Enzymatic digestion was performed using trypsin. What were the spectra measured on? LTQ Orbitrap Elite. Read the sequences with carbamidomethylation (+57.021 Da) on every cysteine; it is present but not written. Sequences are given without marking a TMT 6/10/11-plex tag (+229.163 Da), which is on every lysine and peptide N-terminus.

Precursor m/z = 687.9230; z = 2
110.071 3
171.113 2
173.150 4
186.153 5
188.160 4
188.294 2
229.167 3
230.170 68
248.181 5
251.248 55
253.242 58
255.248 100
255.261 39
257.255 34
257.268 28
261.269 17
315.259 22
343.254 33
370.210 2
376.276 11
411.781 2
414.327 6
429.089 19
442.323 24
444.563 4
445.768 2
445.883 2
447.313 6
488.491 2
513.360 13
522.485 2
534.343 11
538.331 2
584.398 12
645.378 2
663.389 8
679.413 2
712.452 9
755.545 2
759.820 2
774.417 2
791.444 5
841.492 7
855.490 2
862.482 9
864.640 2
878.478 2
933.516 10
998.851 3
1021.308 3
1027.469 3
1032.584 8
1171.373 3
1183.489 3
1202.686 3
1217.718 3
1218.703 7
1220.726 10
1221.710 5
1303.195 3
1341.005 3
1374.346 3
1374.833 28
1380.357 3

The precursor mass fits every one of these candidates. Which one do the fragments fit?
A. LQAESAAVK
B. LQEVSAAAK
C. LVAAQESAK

Choice C, LVAAQESAK. Matched b and y ions stand at 3 for A, 4 for B and 14 for C.

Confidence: 99%
Identified fragments: 376.276 y1, 447.313 y2, 534.343 y3, 663.389 y4, 791.444 y5, 862.482 y6, 933.516 y7, 1032.584 y8, 343.254 b1, 442.323 b2, 513.360 b3, 584.398 b4, 712.452 b5, 841.492 b6, 645.378 y4-H2O, 774.417 y5-NH3, 315.259 a1, 414.327 a2, 679.413 p-NH3++, 1374.833 p, 370.210 int VAAQ, 230.170 whole tag